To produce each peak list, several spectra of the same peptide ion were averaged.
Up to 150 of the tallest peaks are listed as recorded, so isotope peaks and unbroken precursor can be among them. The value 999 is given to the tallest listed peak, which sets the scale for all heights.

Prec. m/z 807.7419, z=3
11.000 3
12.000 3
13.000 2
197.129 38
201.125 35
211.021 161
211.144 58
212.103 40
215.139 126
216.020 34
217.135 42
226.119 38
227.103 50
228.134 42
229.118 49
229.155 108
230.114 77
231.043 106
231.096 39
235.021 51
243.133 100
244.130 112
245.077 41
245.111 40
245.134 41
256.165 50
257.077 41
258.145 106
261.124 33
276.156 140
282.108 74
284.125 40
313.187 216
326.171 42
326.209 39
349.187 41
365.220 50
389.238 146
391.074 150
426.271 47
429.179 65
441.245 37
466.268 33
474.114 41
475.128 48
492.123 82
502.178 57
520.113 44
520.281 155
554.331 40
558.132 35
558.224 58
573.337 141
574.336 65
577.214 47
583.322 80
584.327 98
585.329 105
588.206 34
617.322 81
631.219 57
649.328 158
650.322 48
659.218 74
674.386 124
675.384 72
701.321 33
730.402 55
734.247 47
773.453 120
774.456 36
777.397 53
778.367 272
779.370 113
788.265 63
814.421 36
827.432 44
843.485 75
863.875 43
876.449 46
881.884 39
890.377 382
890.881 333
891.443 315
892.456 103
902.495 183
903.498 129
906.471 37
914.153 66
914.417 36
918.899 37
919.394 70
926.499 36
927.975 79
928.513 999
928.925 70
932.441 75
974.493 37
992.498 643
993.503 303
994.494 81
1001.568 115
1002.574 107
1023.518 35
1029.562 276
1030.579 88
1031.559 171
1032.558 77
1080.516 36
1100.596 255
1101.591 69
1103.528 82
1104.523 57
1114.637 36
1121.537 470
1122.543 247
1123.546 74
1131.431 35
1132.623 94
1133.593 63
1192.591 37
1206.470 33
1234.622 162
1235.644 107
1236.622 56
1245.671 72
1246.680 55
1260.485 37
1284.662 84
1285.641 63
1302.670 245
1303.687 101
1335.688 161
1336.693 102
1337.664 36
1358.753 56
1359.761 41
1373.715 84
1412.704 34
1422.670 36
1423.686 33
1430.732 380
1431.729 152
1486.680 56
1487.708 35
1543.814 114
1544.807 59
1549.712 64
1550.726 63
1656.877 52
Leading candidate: TLRAQAREC[+57.0215]TLETLEEMLEK
Confidence in the match: firm, 99%
Mods: carbamidomethylation on C9
Formula: C100H173N29O36S2
Monoisotopic mass: 2420.2039 Da
From protein: DNA-binding protein H-NS (hns, P0ACF8)
Location: 13-32
Stretches of unproven order: T1-L2, R3-C9, E19-K20
Peak annotations: 276.156 [y(2)], 389.238 [y(3)], 520.281 [y(4)], 649.328 [y(5)], 778.367 [y(6)], 891.443 [y(7)], 992.498 [y(8)], 1121.537 [y(9)], 1234.622 [y(10)], 1335.688 [y(11)], 215.139 [b(2)], 258.145 [y(2)-H2O], 974.493 [y(8)-H2O], 1103.528 [y(9)-H2O], 197.129 [b(2)-H2O], 1412.704 [b(12)-NH3], 650.322 [y(5) isotope], 779.370 [y(6) isotope], 892.456 [y(7) isotope], 993.503 [y(8) isotope], 994.494 [y(8) 2nd isotope], 1104.523 [y(9)-H2O isotope], 1122.543 [y(9) isotope], 1123.546 [y(9) 2nd isotope], 1235.644 [y(10) isotope], 1336.693 [y(11) isotope]

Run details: The sample was sourced from Escherichia coli. Fragmentation type: HCD.